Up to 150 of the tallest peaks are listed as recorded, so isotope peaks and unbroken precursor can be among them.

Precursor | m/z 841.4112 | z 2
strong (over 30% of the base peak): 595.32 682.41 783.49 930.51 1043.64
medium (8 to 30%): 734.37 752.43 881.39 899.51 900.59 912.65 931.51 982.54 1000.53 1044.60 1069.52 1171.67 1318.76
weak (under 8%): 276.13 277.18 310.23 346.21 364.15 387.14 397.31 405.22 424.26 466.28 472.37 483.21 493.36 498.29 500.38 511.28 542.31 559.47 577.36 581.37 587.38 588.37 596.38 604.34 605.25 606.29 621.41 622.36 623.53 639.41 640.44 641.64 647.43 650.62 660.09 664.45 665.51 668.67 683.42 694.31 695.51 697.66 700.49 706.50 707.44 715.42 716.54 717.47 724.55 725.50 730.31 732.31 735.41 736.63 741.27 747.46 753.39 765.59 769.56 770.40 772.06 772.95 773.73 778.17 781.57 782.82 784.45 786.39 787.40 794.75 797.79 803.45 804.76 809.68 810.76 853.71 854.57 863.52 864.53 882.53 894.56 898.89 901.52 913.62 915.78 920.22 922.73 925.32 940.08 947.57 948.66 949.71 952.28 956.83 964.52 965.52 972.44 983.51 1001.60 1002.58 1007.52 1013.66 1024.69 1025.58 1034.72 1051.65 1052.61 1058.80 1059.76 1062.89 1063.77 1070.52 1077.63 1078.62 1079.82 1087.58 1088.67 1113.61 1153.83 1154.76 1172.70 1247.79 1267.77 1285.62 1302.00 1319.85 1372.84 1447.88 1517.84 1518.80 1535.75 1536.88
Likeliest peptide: SFEFQLFTSPTSYK (99%)
Chemical formula: C80H112N16O24
Precursor mass error: +2.6 ppm
Explained intensity: 68%
Protein's organism: Mesomycoplasma hyopneumoniae
Observed mass: 1680.808 Da
Order not shown by the fragments: S1-E3, P10-T11
Ions assigned:
y8: 930.51
y7: 783.49
y6: 682.41
y9: 1043.64
y5: 595.32
b6: 752.43
b6-H2O: 734.37
y10: 1171.67
b8: 1000.53
y8 isotope: 931.51
b7: 899.51
b9-H2O: 1069.52
y11: 1318.76
b8-H2O: 982.54
y9 isotope: 1044.60
b7-H2O: 881.39
b9: 1087.58
b3: 364.15
b8 isotope: 1001.60
b5-H2O: 621.41
y7 isotope: 784.45
b5: 639.41
b4: 511.28
y3: 397.31
y9-H2O: 1025.58
y10 isotope: 1172.70
y6 isotope: 683.42
b11: 1285.62
b13: 1535.75
y11 isotope: 1319.85
y5 isotope: 596.38
b4-H2O: 493.36
b6 isotope: 753.39
b3-H2O: 346.21
b13-H2O: 1517.84
b12: 1372.84
y6-H2O: 664.45
b9 isotope: 1088.67
b5 isotope: 640.44
b13 isotope: 1536.88

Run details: The study's record names Mesomycoplasma hyopneumoniae 232 and Mycoplasma feriruminatoris. Experimental condition: strain: 232; material: cells; medium: Hayflick medium without glucose with 0.5% sodium pyruvate; time: 48 h growth. The protease here was trypsin. Fragment spectra were generated by CID and measured on LTQ Orbitrap Velos. The fragment scans are low resolution (about ±0.5 m/z).